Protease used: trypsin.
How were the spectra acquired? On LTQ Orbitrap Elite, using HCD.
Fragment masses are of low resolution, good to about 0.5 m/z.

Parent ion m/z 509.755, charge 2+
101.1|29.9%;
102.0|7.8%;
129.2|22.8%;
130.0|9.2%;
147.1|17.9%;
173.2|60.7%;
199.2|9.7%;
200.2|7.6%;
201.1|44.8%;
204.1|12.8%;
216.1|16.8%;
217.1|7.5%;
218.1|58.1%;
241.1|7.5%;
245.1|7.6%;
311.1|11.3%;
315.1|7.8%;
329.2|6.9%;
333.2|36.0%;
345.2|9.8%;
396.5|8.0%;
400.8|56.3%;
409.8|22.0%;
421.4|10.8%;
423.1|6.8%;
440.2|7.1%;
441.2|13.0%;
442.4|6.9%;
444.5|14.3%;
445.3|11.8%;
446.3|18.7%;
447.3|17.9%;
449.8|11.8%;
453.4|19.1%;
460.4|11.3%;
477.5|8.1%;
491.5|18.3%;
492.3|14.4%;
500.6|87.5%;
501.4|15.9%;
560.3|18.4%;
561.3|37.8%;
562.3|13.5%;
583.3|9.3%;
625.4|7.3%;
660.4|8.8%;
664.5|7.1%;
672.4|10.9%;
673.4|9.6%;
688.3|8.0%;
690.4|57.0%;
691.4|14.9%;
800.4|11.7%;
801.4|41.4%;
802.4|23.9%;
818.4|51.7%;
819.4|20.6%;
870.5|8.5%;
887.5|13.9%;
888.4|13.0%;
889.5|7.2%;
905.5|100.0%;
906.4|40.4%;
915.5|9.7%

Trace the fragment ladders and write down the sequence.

Precursor m/z = 509.755, charge = 2+, neutral mass = 1017.495 Da.

y ions, from the C-terminus, starting at water plus a proton (19.018):
y1 147.1: +128.1 = K/Q
y2 218.1: +71.0 = A
y3 333.2: +115.1 = D
y4 446.3: +113.1 = L/I
y5 561.3: +115.0 = D
y6 690.4: +129.1 = E
y7 818.4: +128.0 = K/Q
y8 905.5: +87.1 = S
Step from the final y ion to the whole peptide (MH+): 113.0 = L/I

b ions in order from the N-terminus, measured from a proton (1.007):
b2 201.1: +200.1 = possibly A + E, or C + P, or L/I + S, or T + V
b3 329.2: +128.1 = K/Q
b(n) 801.4: +472.2 = residues left unassigned
Step from the final b ion to the whole peptide (MH+ - H2O): 199.1 = possibly A + K/Q

It matches LSQEDIDAK, which is 1017.498 Da by calculation. The masses do not tell L from I or K from Q, so that choice is not read from the ladders.

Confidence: confident
Fragment matches:
* 129.2 = y1-H2O
* 147.1 = y1
* 173.2 = a2
* 201.1 = b2
* 218.1 = y2
* 311.1 = b3-H2O
* 315.1 = y3-H2O
* 329.2 = b3
* 333.2 = y3
* 409.8 = y7(2+)
* 440.2 = b4-H2O
* 441.2 = b4-NH3
* 446.3 = y4
* 453.4 = y8(2+)
* 500.6 = precursor-H2O(2+)
* 561.3 = y5
* 562.3 = y5 M+1
* 672.4 = y6-H2O
* 690.4 = y6
* 691.4 = y6 M+1
* 800.4 = y7-H2O
* 801.4 = b7
* 802.4 = b7 M+1
* 818.4 = y7
* 819.4 = y7 M+1
* 887.5 = y8-H2O
* 905.5 = y8
* 906.4 = y8 M+1